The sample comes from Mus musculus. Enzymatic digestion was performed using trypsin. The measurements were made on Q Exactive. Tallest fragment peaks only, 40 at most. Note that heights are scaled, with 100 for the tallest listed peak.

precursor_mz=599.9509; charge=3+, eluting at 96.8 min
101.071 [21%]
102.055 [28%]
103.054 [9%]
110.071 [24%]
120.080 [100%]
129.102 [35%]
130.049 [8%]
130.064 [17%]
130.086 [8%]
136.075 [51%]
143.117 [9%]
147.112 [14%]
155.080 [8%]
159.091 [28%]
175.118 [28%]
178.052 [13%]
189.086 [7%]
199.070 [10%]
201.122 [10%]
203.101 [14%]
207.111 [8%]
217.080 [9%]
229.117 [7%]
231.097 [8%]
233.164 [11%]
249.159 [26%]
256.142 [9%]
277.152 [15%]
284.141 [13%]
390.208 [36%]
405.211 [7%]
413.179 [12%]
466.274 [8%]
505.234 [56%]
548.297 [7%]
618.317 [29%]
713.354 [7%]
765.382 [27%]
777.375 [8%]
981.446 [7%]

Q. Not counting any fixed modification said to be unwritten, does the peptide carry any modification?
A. No reportable modification.

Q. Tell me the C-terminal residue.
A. Arginine, R.

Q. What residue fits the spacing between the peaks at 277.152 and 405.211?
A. With a residue mass of 128.059, glutamine (Q) matches the gap of 128.059.

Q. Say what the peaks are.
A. 175.118 [y1]; 390.208 [y3]; 505.234 [y4]; 618.317 [y5]; 765.382 [y6]; 277.152 [b2]; 405.211 [b3]; 249.159 [a2]; 189.086 [int. ES-28]; 199.070 [int. ES-18]; 201.122 [int. ID-28]; 217.080 [int. ES]; 229.117 [int. ID]; 413.179 [int. PWE]; 101.071 [imm(Q)]; 102.055 [imm(E)]; 120.080 [imm(F)]; 136.075 [imm(Y)]; 159.091 [imm(W)]

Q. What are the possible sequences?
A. {"YIQPWESEFIDSQR": "very strong, 99%"}